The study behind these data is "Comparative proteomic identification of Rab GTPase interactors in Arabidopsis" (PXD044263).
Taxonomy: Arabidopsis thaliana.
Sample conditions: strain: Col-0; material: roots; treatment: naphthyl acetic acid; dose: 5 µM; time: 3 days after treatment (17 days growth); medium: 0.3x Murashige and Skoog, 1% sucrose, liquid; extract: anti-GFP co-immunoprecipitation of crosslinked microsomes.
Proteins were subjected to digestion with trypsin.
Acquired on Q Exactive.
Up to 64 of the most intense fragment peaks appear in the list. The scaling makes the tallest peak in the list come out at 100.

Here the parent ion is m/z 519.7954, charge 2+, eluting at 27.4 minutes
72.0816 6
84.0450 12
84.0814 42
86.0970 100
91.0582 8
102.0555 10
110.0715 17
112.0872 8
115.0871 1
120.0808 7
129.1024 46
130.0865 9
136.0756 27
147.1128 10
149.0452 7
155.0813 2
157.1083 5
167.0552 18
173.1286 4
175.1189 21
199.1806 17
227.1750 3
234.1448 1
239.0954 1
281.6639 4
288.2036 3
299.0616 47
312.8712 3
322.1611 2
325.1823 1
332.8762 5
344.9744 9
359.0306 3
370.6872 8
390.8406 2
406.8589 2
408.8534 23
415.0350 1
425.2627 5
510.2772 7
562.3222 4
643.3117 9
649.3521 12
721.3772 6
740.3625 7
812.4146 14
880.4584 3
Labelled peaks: 86.10 is Imm-L/I, 110.07 is Imm-H, 112.09 is Imm-R-NH3, 136.08 is Imm-Y, 157.11 is y1-H2O, 175.12 is y1, 199.18 is a2, 227.18 is b2, 281.66 is y4(2+), 288.20 is y2, 325.18 is y5(2+), 425.26 is y3, 562.32 is y4, 649.35 is y5, 812.41 is y6
Peptide call: LLYSHHLR, probability 0.99
Explained intensity: 43% | Bond coverage: 6 of 7 | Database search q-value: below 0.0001 | Precursor neutral mass: 1037.576 Da | Order not shown by the fragments: none